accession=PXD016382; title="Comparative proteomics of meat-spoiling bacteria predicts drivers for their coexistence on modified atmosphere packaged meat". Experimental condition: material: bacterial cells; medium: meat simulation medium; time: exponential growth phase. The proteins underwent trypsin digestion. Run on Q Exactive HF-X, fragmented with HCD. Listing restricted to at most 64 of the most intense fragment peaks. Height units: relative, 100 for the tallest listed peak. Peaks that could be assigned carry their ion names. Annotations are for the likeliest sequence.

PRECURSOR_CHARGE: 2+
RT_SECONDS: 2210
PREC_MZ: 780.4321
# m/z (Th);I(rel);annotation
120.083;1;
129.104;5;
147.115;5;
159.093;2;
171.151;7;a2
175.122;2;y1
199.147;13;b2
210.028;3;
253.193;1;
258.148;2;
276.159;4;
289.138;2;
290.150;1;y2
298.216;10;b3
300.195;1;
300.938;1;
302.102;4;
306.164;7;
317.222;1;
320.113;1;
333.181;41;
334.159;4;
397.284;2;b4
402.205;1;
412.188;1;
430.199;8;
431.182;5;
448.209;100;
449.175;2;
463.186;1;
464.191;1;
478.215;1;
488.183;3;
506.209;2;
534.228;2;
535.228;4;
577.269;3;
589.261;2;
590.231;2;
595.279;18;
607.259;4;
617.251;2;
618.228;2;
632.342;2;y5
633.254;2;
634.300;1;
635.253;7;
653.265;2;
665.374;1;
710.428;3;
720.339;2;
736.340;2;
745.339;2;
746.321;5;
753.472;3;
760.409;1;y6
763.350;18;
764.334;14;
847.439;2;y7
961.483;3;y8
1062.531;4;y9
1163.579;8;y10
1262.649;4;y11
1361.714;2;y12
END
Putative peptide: VVVVTTNSQTQIDR - very strong
Elemental formula: C65H114N20O24 | Calculated mass: 1558.8315 Da | Precursor mass error: +11.6 ppm | Share of listed intensity explained: 17% | Bonds covered: 10 of 13 | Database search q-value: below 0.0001 | Source protein: Dephospho-CoA kinase (coaE, A0AB35FXK6) | Species: Leuconostoc gelidum | Precursor neutral mass: 1558.850 Da | Residues the ladder does not order: T10-I12